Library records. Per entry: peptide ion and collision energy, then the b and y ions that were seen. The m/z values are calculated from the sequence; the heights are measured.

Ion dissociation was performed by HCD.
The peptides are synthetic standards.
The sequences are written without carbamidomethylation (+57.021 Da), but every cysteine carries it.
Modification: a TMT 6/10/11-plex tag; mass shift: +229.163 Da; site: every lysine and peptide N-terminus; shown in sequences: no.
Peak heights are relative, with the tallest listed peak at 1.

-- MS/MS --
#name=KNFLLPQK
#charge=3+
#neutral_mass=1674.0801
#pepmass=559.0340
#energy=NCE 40
m/z                 relative abundance  ion
601.3871            1.000               y3+
424.7733            0.910               b3++
481.3154            0.690               b4++
376.2757            0.370               y1+
351.2392            0.270               b2++
504.3343            0.230               y2+
537.8574            0.230               b5++
714.4711            0.170               y4+
961.6235            0.170               b4+
301.1972            0.140               y3++
848.5394            0.140               b3+
1074.7075           0.090               b5+
701.4710            0.070               b2+
294.2177            0.050               b1++
587.4281            0.050               b1+
827.5552            0.030               y5+
974.6236            0.020               y6+
1088.6665           0.020               y7+
650.4131            0.010               b7++

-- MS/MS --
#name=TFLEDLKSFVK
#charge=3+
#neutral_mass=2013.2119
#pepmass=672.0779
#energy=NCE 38
m/z                 relative abundance  ion
590.3969            1.000               y6++
376.2757            0.690               y1+
835.4399            0.440               b5+
709.4446            0.240               y4+
331.2179            0.170               b1+
770.4448            0.170               b9++
842.5079            0.160               y10++
622.4125            0.150               y3+
478.2863            0.140               b2+
533.8549            0.140               y5++
647.9104            0.140               y7++
819.9790            0.140               b10++
475.3441            0.120               y2+
712.4317            0.100               y8++
720.4130            0.100               b4+
768.9737            0.100               y9++
948.5240            0.070               b6+
696.9106            0.060               b8++
1066.7025           0.050               y5+

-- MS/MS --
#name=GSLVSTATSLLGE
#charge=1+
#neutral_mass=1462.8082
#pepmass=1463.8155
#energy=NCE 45
m/z                 relative abundance  ion
374.2237            1.000               b2+
487.3078            0.620               b3+
586.3762            0.330               b4+
287.1917            0.250               b1+
673.4082            0.210               b5+
774.4559            0.080               b6+
845.4930            0.060               b7+
205.0819            0.010               y2+

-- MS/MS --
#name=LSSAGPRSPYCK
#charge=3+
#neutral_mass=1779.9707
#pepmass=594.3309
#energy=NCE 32
m/z                 relative abundance  ion
719.8691            1.000               y11++
796.4225            0.920               y4+
449.7690            0.750               b7++
645.3769            0.540               b5+
536.3064            0.430               y2+
493.2850            0.410               b8++
883.4545            0.410               y5+
376.2757            0.400               y1+
398.7149            0.400               y4++
343.2543            0.350               b1+
699.3697            0.260               y3+
442.2309            0.180               y5++
676.3531            0.180               y10++
517.3184            0.150               b3+
597.3185            0.150               y8++
632.8371            0.140               y9++
430.2863            0.130               b2+
703.3584            0.080               b11++
568.8078            0.060               y7++
623.3431            0.050               b10++
985.5628            0.030               b8+
268.6568            0.020               y2++
350.1885            0.020               y3++

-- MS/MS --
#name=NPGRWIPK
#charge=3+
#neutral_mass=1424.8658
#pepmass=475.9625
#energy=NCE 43
m/z                 relative abundance  ion
473.3285            1.000               y2+
344.2131            0.710               b1+
327.6979            0.600               b4++
376.2757            0.360               y1+
237.1679            0.140               y2++
498.2874            0.120               b3+
541.8372            0.100               y7++
420.7375            0.080               b5++
477.2796            0.040               b6++
586.4125            0.040               y3+
441.2659            0.020               b2+
654.3885            0.020               b4+
772.4919            0.020               y4+
840.4678            0.010               b5+

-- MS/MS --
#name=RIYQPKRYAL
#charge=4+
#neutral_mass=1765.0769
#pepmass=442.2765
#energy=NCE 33
m/z                 relative abundance  ion
488.8107            1.000               y6++
415.6008            0.240               b6+++
395.7423            0.230               b4++
132.1019            0.210               y1+
552.8400            0.170               y7++
634.3716            0.150               y8++
193.6393            0.130               b1++
467.6346            0.080               b7+++
203.1390            0.070               y2+
690.9137            0.070               y9++
440.2843            0.040               y5++
662.4187            0.040               b3+
250.1813            0.030               b2++

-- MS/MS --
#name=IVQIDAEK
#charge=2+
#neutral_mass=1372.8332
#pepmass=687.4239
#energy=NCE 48
m/z                 relative abundance  ion
343.2543            1.000               b1+
442.3227            0.430               b2+
376.2757            0.320               y1+
570.3813            0.270               b3+
576.3555            0.220               y3+
798.4922            0.100               b5+
505.3183            0.080               y2+
691.3824            0.060               y4+
804.4664            0.030               y5+
683.4653            0.020               b4+
869.5294            0.010               b6+
932.5250            0.010               y6+

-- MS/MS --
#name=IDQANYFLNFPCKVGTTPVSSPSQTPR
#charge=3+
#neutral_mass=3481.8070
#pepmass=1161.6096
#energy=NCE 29
m/z                 relative abundance  ion
1156.5957           1.000               y11+
1014.5409           0.833               y17++
458.2812            0.750               b2+
1055.5480           0.583               y10+
1314.6648           0.583               y13+
1085.0820           0.500               b14++
934.4832            0.333               b6+
1035.5477           0.333               b13++
1081.5516           0.333               b7+
1088.0751           0.333               y18++
1214.6404           0.333               b17++
1308.6786           0.333               b9+
1413.7333           0.333               y14+
1455.7469           0.333               b10+
343.2543            0.250               b1+
685.3628            0.250               y6+
771.4199            0.250               b5+
1145.0966           0.250               y19++
1201.6387           0.250               y20++
272.1717            0.167               y2+
586.3398            0.167               b3+
657.3769            0.167               b4+
772.3948            0.167               y7+
859.4268            0.167               y8+
1164.1166           0.167               b16++
1194.6356           0.167               b8+
1275.1729           0.167               y21++
1356.7045           0.167               y22++
1513.2738           0.167               y25++
958.4952            0.083               y9+
1113.5928           0.083               b15++
1257.6433           0.083               y12+
1312.7010           0.083               b19++
1570.7872           0.083               y26++